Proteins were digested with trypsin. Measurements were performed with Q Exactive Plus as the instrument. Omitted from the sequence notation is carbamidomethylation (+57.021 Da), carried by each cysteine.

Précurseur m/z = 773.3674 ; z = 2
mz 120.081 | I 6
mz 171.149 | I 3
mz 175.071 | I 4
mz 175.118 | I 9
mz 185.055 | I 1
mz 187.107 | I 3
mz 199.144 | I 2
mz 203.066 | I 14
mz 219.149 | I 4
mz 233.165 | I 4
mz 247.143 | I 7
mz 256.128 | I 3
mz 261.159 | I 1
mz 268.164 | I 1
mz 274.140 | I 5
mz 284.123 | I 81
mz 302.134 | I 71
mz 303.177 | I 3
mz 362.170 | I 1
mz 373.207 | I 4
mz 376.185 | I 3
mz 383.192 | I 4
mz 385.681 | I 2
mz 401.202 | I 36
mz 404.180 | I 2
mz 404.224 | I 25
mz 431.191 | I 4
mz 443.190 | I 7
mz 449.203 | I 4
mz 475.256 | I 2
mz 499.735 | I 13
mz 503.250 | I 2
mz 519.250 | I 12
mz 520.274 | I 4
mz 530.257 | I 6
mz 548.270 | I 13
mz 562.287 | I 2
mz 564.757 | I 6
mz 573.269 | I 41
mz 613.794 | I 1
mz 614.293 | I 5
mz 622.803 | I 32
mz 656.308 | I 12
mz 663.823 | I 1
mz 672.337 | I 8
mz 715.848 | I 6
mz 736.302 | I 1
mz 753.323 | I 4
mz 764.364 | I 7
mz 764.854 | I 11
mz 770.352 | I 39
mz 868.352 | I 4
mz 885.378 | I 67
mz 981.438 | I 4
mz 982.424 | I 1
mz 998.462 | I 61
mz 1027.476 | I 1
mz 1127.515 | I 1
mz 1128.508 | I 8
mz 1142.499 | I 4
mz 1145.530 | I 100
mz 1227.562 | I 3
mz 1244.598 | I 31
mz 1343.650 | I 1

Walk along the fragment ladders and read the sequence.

A neutral mass of 1544.720 Da follows from the precursor at m/z 773.3674 with charge 2+.

y series read C-terminus first; origin at water plus a proton (19.018):
y1 175.118: +156.100 = R
y2 303.177: +128.059 = Q
y3 404.224: +101.047 = T
y4 519.250: +115.026 = D
y5 656.308: +137.058 = H
y6 770.352: +114.044 = N
y7 885.378: +115.026 = D
y8 998.462: +113.084 = L/I
y9 1145.530: +147.068 = F
y10 1244.598: +99.068 = V
From: last y ion; to: whole peptide (MH+); difference: 301.13 = residues not identified by this step

For the b series, read from the N-terminus and start from a proton (1.007):
b2 203.066: +202.059 = possibly A + M, or D + S (order not shown)
b3 302.134: +99.068 = V
b4 401.202: +99.068 = V
b5 548.270: +147.068 = F
b ion 1027.476: +479.206 = residues not identified by this step
b ion 1142.499: +115.023 = D
Interval from the last b ion to the full peptide (MH+ less H2O): 385.22 = residues not identified by this step

Result: [202.059 Da]VVFLDNHDTQR, incomplete where a mass is shown. I and L are not distinguished.

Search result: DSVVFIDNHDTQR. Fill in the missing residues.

202.059: DS, 202.059 by calculation
Total: 1544.722 Da calculated, 1544.720 Da from the precursor.

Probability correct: 0.99
Marked peaks: y9+ at 1145.530, b3-H2O+ at 284.123, b3+ at 302.134, y7+ at 885.378, y8+ at 998.462, y9++ at 573.269, y6+ at 770.352, b4+ at 401.202, y10++ at 622.803, y10+ at 1244.598, y3+ at 404.224, b2+ at 203.066, y8++ at 499.735, b5+ at 548.270, y5+ at 656.308, y4+ at 519.250, p-NH3++ at 764.854, y1+ at 175.118, y11++ at 672.337, y9-NH3+ at 1128.508, internal VF at 247.143, y7++ at 443.190, p-H2O++ at 764.364, y9-NH3++ at 564.757, y12++ at 715.848, b5-H2O+ at 530.257, imm(F) at 120.081, a3+ at 274.140, y10-NH3++ at 614.293, a2+ at 175.071, y6-NH3+ at 753.323, a5+ at 520.274, y8-NH3+ at 981.438, b10+ at 1142.499, a4+ at 373.207, internal FI-CO at 233.165, internal VF-CO at 219.149, y7-NH3+ at 868.352, b4-H2O+ at 383.192, internal VV-CO at 171.149, y10-NH3+ at 1227.562, internal FID at 376.185, internal SV at 187.107, y2+ at 303.177, internal VFID at 475.256, internal VV at 199.144, y6++ at 385.681, y9-H2O+ at 1127.515, y10-H2O++ at 613.794, internal FI at 261.159, y11-NH3++ at 663.823, b9+ at 1027.476, b2-H2O+ at 185.055